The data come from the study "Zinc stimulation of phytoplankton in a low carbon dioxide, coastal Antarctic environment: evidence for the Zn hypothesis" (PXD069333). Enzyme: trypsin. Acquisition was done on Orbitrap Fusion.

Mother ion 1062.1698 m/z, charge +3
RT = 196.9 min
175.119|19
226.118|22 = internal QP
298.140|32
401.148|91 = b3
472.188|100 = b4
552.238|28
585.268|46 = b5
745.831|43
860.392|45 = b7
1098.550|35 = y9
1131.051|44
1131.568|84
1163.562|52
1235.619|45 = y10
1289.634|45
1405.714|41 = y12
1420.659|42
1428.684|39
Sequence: C[Carbamidomethyl]PE[Methyl]ALFQPSFLGM[Oxidation]EAAGIHELTYNSIMK, probability 0.35 / anything else, probability 0.65
Measured neutral mass: 3183.488 Da